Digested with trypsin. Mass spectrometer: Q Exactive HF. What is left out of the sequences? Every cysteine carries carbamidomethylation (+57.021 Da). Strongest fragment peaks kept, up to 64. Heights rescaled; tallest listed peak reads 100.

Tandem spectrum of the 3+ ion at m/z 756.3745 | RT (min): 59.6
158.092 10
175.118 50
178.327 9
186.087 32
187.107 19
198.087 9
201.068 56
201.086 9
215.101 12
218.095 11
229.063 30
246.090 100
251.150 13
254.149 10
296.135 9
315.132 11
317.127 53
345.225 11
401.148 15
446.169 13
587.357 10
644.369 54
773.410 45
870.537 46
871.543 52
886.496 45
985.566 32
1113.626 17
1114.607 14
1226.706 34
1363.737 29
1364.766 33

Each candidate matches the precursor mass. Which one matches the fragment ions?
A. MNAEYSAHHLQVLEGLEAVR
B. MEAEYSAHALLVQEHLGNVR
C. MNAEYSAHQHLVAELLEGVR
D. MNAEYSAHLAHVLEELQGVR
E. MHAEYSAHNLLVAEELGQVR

Candidate A: MNAEYSAHHLQVLEGLEAVR.

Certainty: very likely, 90%
Fragment matches: b2+ (246.090), y6+ (644.369), b3+ (317.127), y1+ (175.118), y7+ (773.410), y8+ (886.496), y11+ (1226.706), y9+ (985.566), int. NA (186.087), b2-NH3+ (229.063), y10+ (1113.626), int. HL (251.150), b4+ (446.169), int. NAE (315.132), a2+ (218.095), y3+ (345.225), y1-NH3+ (158.092), int. SAH (296.135), int. AE (201.086)